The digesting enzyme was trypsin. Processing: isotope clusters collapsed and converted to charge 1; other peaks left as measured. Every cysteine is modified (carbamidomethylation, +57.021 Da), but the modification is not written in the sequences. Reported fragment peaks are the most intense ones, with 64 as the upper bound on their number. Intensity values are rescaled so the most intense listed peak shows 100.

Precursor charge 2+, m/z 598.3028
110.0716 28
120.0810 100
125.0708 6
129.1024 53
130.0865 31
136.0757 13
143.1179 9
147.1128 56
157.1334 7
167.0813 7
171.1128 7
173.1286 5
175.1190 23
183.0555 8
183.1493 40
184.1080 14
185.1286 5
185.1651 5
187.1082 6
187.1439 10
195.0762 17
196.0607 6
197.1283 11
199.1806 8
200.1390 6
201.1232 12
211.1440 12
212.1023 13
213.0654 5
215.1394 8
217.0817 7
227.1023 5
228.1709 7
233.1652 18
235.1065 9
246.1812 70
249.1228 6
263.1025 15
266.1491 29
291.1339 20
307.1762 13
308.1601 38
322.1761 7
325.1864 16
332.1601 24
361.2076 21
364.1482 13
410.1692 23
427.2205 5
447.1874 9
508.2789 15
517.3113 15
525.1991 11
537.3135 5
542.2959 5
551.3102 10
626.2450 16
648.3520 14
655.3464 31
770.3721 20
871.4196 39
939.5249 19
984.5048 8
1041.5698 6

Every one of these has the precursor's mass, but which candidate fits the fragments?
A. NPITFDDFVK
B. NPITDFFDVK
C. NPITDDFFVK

NPITDFFDVK (B). For the b and y ions, the match counts are 8 for A, 10 for B and 8 for C.

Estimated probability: 0.99
Assignments: Imm-F at 120.0810; y1-H2O at 129.1024; y1-NH3 at 130.0865; y1 at 147.1128; internal-PI-CO at 183.1493; a2 at 184.1080; internal-IT-CO at 187.1439; b2-NH3 at 195.0762; internal-IT-H2O at 197.1283; internal-PI at 211.1440; b2 at 212.1023; internal-IT at 215.1394; internal-TD at 217.0817; y2-H2O at 228.1709; internal-DF-CO at 235.1065; y2 at 246.1812; internal-DF at 263.1025; b3-H2O at 307.1762; b3-NH3 at 308.1601; b3 at 325.1864; y3 at 361.2076; internal-TDF at 364.1482; internal-DFF at 410.1692; internal-PITD at 427.2205; y4 at 508.2789; internal-DFFD at 525.1991; y5 at 655.3464; y6 at 770.3721; y7 at 871.4196; y8 at 984.5048